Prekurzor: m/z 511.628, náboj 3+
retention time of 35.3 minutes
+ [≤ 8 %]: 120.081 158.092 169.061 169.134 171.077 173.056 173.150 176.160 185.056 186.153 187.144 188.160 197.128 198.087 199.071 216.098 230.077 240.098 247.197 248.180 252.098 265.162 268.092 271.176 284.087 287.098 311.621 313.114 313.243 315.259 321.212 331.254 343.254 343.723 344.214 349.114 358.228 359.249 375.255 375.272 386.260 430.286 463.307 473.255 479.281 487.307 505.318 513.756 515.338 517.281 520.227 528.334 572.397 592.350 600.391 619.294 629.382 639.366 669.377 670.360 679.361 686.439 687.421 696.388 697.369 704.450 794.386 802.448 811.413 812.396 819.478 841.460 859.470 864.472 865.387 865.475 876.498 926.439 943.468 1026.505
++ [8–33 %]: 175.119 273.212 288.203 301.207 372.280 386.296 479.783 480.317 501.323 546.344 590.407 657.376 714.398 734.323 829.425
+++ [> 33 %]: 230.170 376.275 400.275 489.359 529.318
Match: [TMT6plex]-AVEQGDNTLK[TMT6plex] (confidence 99%)
Modifications: a TMT 6/10/11-plex tag on the N-terminus and a TMT 6/10/11-plex tag on K10
Elemental formula: C60[13C]8H115N15[15N]2O22
Theoretical neutral mass: 1531.8612 Da
Share of listed intensity explained: 68%
Stretches of unproven order: none
Fragment ions:
376.28 → y1
489.36 → y2
590.41 → y3
704.45 → y4
819.48 → y5
876.50 → y6
301.21 → b1
400.28 → b2
529.32 → b3
657.38 → b4
714.40 → b5
829.43 → b6
943.47 → b7
359.25 → y1-NH3
572.40 → y3-H2O
686.44 → y4-H2O
687.42 → y4-NH3
343.72 → y4-H2O(2+)
344.21 → y4-NH3(2+)
802.45 → y5-NH3
859.47 → y6-NH3
639.37 → b4-H2O
696.39 → b5-H2O
697.37 → b5-NH3
811.41 → b6-H2O
812.40 → b6-NH3
926.44 → b7-NH3
1026.51 → b8-H2O
273.21 → a1
372.28 → a2
501.32 → a3
629.38 → a4
173.06 → int(GD)
198.09 → int(NT-H2O)
216.10 → int(NT)
230.08 → int(DN)
287.10 → int(GDN)
230.17 → tag ion

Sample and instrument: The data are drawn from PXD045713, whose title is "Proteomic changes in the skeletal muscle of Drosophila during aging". Sample: Drosophila melanogaster. The sample: run type: fraction series; strain: w1118; material: thorax (skeletal muscle), male; mixed conditions: age 1 week and 8 weeks; fraction: 7. Protein digestion was performed with trypsin. Spectra were recorded on Orbitrap Fusion using HCD fragmentation.